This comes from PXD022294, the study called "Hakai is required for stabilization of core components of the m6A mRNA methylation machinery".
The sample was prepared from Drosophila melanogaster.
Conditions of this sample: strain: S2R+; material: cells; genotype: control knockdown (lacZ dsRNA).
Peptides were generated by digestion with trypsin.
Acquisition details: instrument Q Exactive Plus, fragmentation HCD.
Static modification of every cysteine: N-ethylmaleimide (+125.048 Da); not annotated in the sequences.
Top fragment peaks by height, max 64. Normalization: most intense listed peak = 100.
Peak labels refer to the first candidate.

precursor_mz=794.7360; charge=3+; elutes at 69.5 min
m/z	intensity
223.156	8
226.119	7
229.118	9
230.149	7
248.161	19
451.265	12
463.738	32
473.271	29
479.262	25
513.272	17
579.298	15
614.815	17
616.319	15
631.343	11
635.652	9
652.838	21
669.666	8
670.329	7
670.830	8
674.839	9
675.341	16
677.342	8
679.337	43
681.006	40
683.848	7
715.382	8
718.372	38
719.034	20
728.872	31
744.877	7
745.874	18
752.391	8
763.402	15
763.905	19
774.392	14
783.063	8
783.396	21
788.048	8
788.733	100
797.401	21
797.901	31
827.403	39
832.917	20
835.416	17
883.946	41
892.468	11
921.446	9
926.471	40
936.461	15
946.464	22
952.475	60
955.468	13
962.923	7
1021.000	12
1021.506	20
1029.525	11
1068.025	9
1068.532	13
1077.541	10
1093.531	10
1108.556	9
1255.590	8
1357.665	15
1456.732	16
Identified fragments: prec-H2O+++ at 788.733, y17++ at 952.475, b11++ at 679.337, y16++ at 883.946, y18+++ at 681.006, y9 at 926.471, y15++ at 827.403, y7 at 718.372, y9++ at 463.738, b13++ M+1 at 797.901, b12++ at 728.872, y4 at 473.271, b4 at 479.262, b17-H2O++ at 946.464, b13++ at 797.401, y18++ M+1 at 1021.506, b14++ at 832.917, y2 at 248.161, y14++ at 745.874, y10++ at 513.272, b10++ at 614.815, b12 at 1456.732, b5 at 616.319, b9++ at 579.298, b11 at 1357.665, b17++ at 955.468, y19-H2O++ at 1068.532, y18++ at 1021.000, a4 at 451.265, b8 at 1029.525, b7 at 892.468, y6 at 631.343, y19++ at 1077.541, b2 at 229.118, b19++ at 1068.025, b11-NH3++ at 670.830, y13++ at 677.342, b11-H2O++ at 670.329, internal-PQ at 226.119, y2-H2O at 230.149
Putative IDs: {"EVLHHIYHQAEVHASGTPQTK": "99%"}
Formula: C105H160N32O32
Calculated monoisotopic mass: 2381.1876 Da
Error: -0.6 ppm
Intensity explained: 76%
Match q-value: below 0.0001
Organism: Drosophila melanogaster
Neutral mass: 2381.186 Da
Stretches of unproven order: E1-V2, G16-T17, P18-Q19, T20-K21